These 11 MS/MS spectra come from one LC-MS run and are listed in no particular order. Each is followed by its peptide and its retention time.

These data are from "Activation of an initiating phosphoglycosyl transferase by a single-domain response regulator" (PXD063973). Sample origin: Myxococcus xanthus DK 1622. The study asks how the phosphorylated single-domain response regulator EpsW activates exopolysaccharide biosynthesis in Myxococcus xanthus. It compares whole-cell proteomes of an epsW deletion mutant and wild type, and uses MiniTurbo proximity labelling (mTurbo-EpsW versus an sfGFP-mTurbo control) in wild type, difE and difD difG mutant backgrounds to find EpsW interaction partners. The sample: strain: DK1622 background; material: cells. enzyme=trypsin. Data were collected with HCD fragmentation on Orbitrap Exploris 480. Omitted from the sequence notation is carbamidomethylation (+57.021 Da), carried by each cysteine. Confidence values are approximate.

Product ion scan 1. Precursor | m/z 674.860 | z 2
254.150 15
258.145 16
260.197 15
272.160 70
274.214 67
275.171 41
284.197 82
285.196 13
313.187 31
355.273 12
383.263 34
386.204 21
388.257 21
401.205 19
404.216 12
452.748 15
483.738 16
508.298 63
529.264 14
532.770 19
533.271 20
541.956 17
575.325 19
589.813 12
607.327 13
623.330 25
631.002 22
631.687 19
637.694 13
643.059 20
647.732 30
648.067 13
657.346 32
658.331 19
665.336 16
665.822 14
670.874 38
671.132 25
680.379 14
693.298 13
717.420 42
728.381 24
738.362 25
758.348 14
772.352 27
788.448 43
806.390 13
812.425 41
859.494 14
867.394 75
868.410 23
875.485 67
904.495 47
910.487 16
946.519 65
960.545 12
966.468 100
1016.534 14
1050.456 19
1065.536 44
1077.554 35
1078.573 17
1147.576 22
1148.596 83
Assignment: GLLVVEDDPVHR
Estimated confidence: probable, 90%
Peak assignments: 284.197 -> b3+, 355.273 -> a4+, 383.263 -> b4+, 483.738 -> y8++, 508.298 -> y4+, 533.271 -> y9++, 589.813 -> y10++, 623.330 -> y5+, 738.362 -> y6+, 867.394 -> y7+, 966.468 -> y8+, 1065.536 -> y9+
Recorded at 21.9 min

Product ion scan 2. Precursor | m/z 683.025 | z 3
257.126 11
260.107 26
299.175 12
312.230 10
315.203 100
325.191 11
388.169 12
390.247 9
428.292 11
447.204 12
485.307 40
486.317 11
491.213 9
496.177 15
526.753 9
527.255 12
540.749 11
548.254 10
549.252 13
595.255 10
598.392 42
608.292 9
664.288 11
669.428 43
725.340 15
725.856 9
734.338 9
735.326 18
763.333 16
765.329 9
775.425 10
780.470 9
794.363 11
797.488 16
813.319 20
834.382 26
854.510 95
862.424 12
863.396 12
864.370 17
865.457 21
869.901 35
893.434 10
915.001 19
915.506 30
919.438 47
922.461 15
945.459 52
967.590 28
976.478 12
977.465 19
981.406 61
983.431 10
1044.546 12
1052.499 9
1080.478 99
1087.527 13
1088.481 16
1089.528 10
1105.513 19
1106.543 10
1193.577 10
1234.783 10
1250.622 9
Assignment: SMVDGAHDPAVIGQALGLPAK
Estimated confidence: secure, 99%
Peak assignments: 257.126 -> internal GQA, 315.203 -> y3+, 428.292 -> y4+, 485.307 -> y5+, 491.213 -> b10++, 540.749 -> b11++, 598.392 -> y6+, 669.428 -> y7+, 725.340 -> b15++, 780.470 -> y8-NH3+, 797.488 -> y8+, 813.319 -> b8+, 854.510 -> y9+, 865.457 -> y18++, 915.001 -> y19++, 915.506 -> y19++ iso1, 967.590 -> y10+, 981.406 -> b10+, 1080.478 -> b11+, 1193.577 -> b12+
Recorded at 28.1 min

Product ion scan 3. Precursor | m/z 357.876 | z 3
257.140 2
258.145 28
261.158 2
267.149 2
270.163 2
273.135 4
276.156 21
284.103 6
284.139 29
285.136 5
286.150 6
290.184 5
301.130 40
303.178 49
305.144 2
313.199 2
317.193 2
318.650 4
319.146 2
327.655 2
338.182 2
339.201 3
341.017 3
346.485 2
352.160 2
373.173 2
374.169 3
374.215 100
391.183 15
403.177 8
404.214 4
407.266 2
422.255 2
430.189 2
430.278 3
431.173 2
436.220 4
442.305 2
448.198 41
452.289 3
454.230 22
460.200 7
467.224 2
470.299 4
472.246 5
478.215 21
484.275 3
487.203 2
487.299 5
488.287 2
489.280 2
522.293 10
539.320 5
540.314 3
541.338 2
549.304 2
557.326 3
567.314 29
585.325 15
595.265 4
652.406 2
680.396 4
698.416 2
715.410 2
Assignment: EVKDLLAAGR
Estimated confidence: secure, 99%
Peak assignments: 286.150 -> y3-NH3+, 303.178 -> y3+, 339.201 -> b3-H2O+, 374.215 -> y4+, 422.255 -> y8++, 454.230 -> b4-H2O+, 470.299 -> internal KDLL, 472.246 -> b4+, 487.299 -> y5+, 557.326 -> a5+, 567.314 -> b5-H2O+, 585.325 -> b5+, 680.396 -> b6-H2O+, 715.410 -> y7+
Likely co-fragmented peptide: YHFFSDEK [z=3] - 276.156 -> y2+, 301.130 -> b2+, 391.183 -> y3+, 448.198 -> b3+, 478.215 -> y4+, 595.265 -> b4+
Recorded at 17.0 min

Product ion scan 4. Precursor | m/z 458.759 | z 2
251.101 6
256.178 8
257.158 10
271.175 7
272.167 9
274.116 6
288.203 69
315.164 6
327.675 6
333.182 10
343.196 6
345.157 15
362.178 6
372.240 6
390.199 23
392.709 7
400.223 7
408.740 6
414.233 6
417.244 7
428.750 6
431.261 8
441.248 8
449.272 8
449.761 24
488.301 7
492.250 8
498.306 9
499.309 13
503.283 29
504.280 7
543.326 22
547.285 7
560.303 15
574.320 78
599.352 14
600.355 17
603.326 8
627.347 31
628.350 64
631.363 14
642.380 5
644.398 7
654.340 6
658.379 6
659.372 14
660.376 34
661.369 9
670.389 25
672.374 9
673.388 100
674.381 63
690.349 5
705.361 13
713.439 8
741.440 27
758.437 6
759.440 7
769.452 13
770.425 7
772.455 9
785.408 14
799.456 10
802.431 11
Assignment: SGVVAIGGEK
Estimated confidence: secure, 99%
Peak assignments: 315.164 -> y3-H2O+, 343.196 -> b4+, 390.199 -> y4+, 414.233 -> b5+, 503.283 -> y5+, 574.320 -> y6+, 673.388 -> y7+, 772.455 -> y8+
Recorded at 14.6 min

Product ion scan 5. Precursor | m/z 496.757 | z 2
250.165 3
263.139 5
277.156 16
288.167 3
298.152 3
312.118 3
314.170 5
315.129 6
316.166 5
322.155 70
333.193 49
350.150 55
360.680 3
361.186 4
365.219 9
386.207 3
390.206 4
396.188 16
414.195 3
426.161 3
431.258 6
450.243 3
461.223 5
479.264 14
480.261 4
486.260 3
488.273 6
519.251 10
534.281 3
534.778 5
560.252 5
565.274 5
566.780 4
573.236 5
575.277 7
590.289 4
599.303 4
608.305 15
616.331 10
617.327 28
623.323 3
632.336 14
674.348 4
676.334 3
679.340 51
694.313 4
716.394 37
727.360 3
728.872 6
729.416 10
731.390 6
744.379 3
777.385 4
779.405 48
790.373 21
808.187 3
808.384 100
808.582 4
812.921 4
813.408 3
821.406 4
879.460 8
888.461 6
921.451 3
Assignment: ALEAENFAK
Estimated confidence: secure, 99%
Peak assignments: 314.170 -> b3+, 315.129 -> internal AEN, 365.219 -> y3+, 396.188 -> y7-NH3++, 479.264 -> y4+, 590.289 -> y5-H2O+, 608.305 -> y5+, 679.340 -> y6+, 790.373 -> y7-H2O+, 808.384 -> y7+
Recorded at 16.6 min

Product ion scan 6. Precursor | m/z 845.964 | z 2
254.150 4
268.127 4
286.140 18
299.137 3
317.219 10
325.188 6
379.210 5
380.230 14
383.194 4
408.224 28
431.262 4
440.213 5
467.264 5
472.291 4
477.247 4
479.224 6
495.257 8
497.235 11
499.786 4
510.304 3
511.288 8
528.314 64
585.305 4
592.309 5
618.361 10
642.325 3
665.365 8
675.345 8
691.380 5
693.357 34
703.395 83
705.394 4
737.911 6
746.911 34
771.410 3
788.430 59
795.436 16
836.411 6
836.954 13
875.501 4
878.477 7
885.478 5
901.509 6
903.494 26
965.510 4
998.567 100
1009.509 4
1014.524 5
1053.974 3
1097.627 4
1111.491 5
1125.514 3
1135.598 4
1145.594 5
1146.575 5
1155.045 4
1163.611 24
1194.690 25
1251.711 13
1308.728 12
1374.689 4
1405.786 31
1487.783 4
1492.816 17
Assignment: TPSPGGPVPLPYPNLGK
Estimated confidence: secure, 99%
Peak assignments: 254.150 -> internal GPV, 268.127 -> b3-H2O+, 286.140 -> b3+, 299.137 -> internal SPGG, 317.219 -> y3+, 325.188 -> internal PNL, 383.194 -> b4+, 408.224 -> internal PGGPV, 431.262 -> y4+, 440.213 -> b5+, 479.224 -> b6-H2O+, 497.235 -> b6+, 499.786 -> y9++, 511.288 -> y5-NH3+, 528.314 -> y5+, 585.305 -> internal PYPNL, 642.325 -> internal PYPNLG, 665.365 -> a8+, 675.345 -> b8-H2O+, 691.380 -> y6+, 693.357 -> b8+, 703.395 -> y14++, 737.911 -> y15-H2O++, 746.911 -> y15++, 771.410 -> y7-NH3+, 788.430 -> y7+, 795.436 -> y16++, 836.954 -> prec-H2O++, 875.501 -> a10+, 885.478 -> b10-H2O+, 901.509 -> y8+, 903.494 -> b10+, 998.567 -> y9+, 1097.627 -> y10+, 1145.594 -> b12-H2O+, 1163.611 -> b12+, 1194.690 -> y11+, 1251.711 -> y12+, 1308.728 -> y13+, 1405.786 -> y14+, 1487.783 -> b15+, 1492.816 -> y15+
Recorded at 28.8 min

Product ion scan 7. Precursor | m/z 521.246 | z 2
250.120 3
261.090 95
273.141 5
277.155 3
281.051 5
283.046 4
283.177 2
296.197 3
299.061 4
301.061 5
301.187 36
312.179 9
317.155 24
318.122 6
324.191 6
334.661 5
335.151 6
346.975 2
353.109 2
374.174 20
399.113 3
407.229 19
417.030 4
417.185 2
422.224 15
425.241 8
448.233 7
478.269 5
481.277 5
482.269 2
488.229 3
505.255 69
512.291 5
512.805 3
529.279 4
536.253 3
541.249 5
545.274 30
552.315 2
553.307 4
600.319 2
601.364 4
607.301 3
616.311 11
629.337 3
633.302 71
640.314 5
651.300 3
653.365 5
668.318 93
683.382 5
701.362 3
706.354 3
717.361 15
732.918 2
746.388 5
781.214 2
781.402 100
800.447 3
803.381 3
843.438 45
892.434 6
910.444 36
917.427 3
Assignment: MELYGLCR
Estimated confidence: secure, 99%
Peak assignments: 261.090 -> b2+, 277.155 -> internal LY, 318.122 -> y2-NH3+, 334.661 -> y5++, 335.151 -> y2+, 374.174 -> b3+, 448.233 -> y3+, 488.229 -> y4-NH3+, 505.255 -> y4+, 668.318 -> y5+, 781.402 -> y6+, 892.434 -> y7-H2O+, 910.444 -> y7+
Recorded at 23.1 min

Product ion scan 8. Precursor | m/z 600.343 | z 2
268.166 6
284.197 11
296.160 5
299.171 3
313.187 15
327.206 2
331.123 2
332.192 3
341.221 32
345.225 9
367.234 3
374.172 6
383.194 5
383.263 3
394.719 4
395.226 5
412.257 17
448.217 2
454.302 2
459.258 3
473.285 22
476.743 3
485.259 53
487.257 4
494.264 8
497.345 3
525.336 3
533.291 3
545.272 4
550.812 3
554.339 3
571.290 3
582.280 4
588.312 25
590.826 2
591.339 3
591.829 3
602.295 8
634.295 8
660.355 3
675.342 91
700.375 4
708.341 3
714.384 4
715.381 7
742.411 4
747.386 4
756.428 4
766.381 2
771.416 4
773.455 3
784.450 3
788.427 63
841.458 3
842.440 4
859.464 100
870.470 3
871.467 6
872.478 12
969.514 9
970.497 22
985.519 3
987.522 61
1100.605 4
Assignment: VLQALSDQLGR
Estimated confidence: secure, 99%
Peak assignments: 299.171 -> internal QLG, 313.187 -> internal LQA, 331.123 -> internal SDQ, 341.221 -> b3+, 345.225 -> y3+, 394.719 -> y7++, 395.226 -> b4-NH3+, 412.257 -> b4+, 473.285 -> y4+, 485.259 -> y9-H2O++, 494.264 -> y9++, 497.345 -> a5+, 525.336 -> b5+, 550.812 -> y10++, 571.290 -> y5-NH3+, 588.312 -> y5+, 591.339 -> prec-H2O++, 591.829 -> prec-NH3++, 675.342 -> y6+, 788.427 -> y7+, 841.458 -> y8-H2O+, 842.440 -> y8-NH3+, 859.464 -> y8+, 969.514 -> y9-H2O+, 970.497 -> y9-NH3+, 987.522 -> y9+, 1100.605 -> y10+
Recorded at 22.1 min

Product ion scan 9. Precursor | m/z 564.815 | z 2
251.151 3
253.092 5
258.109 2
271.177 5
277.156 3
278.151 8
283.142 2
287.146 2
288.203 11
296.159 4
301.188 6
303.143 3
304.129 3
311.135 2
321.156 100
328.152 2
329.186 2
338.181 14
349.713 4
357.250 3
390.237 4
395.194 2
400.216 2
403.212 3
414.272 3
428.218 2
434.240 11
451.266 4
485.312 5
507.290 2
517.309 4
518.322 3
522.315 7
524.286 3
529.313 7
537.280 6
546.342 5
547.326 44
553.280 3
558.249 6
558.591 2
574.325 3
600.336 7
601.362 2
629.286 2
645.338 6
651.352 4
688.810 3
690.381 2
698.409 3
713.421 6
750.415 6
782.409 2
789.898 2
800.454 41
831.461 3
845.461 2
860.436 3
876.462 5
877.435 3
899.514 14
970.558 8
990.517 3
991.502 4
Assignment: ASAVSLDAGPLK
Estimated confidence: secure, 99%
Peak assignments: 301.188 -> a4+, 329.186 -> b4+, 357.250 -> y3+, 414.272 -> y4+, 485.312 -> y5+, 600.336 -> y6+, 713.421 -> y7+, 800.454 -> y8+, 899.514 -> y9+, 970.558 -> y10+
Recorded at 21.3 min

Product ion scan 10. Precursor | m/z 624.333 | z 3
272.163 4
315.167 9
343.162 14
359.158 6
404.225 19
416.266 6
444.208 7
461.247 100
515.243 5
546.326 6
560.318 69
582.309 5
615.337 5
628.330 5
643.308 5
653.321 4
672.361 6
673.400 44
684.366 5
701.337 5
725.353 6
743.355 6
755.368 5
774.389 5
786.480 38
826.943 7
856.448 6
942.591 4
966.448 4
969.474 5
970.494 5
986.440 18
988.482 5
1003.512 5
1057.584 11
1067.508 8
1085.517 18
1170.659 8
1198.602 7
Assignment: DAGVTAGELDGVILVGGATR
Estimated confidence: secure, 99%
Peak assignments: 272.163 -> internal VTA, 315.167 -> a4+, 343.162 -> b4+, 359.158 -> internal TAGE, 404.225 -> y4+, 444.208 -> b5+, 461.247 -> y5+, 515.243 -> b6+, 560.318 -> y6+, 673.400 -> y7+, 786.480 -> y8+, 942.591 -> y10+, 986.440 -> b11+, 1057.584 -> y11+, 1067.508 -> b12-H2O+, 1085.517 -> b12+, 1198.602 -> b13+
Recorded at 31.9 min

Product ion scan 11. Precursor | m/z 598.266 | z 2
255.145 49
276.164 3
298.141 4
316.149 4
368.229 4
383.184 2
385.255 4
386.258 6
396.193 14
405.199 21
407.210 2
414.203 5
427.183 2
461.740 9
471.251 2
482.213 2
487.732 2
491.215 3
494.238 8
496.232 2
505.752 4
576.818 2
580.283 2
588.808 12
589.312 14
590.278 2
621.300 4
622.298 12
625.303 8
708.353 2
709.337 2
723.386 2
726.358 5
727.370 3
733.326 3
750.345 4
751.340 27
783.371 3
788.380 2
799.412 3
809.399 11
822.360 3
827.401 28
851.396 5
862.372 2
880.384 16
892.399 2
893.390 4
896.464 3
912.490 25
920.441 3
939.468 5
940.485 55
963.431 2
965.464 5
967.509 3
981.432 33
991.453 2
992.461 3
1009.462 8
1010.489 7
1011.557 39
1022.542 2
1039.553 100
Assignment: DVTEEQSMTR
Estimated confidence: secure, 99%
Peak assignments: 276.164 -> y2+, 298.141 -> b3-H2O+, 316.149 -> b3+, 407.210 -> y3+, 427.183 -> b4-H2O+, 482.213 -> y8-H2O++, 491.215 -> y8++, 494.238 -> y4+, 622.298 -> y5+, 733.326 -> y6-H2O+, 751.340 -> y6+, 862.372 -> y7-H2O+, 880.384 -> y7+, 963.431 -> y8-H2O+, 981.432 -> y8+
Recorded at 11.4 min